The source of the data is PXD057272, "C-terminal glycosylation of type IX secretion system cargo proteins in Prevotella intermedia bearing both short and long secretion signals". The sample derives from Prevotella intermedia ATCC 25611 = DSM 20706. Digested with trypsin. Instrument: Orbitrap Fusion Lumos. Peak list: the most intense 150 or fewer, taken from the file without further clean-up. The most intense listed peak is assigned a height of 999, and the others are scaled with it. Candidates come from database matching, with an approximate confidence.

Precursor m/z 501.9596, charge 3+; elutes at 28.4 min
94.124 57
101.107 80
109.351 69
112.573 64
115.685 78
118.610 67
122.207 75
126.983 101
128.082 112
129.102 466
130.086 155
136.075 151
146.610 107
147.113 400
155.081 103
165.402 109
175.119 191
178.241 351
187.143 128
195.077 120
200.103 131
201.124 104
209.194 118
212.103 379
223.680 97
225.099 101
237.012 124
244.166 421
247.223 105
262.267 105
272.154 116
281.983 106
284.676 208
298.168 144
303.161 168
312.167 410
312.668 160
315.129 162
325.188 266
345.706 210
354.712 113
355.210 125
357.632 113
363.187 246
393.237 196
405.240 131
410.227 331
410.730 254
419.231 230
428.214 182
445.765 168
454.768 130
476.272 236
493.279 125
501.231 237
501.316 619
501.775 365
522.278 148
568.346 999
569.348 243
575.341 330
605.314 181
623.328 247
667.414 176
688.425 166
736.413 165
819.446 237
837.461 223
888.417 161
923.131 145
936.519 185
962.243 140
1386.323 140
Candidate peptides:
#1 VRHETLTVPNLPK	99%
Modified residues: none
Chemical formula: C67H114N20O19
Precursor error: +0.0 ppm
Matched intensity: 49%
Bond coverage: 8 of 12
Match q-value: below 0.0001
Observed mass: 1502.857 Da
Assigned peaks: 101.11 imm. K | 129.10 y1-H2O | 130.09 y1-NH3 | 147.11 y1 | 201.12 TV internal | 212.10 PN internal | 244.17 y2 | 284.68 y5++ | 303.16 b5-H2O++ | 312.17 b5++ | 312.67 b5++ isotope | 325.19 PNL internal | 393.24 b3 | 410.23 b7-H2O++ | 410.73 b7-H2O++ isotope | 419.23 b7++ | 522.28 b4 | 568.35 y5 | 569.35 y5 isotope | 605.31 b5-H2O | 623.33 b5 | 667.41 y6 | 736.41 b6 | 819.45 b7-H2O | 837.46 b7 | 936.52 b8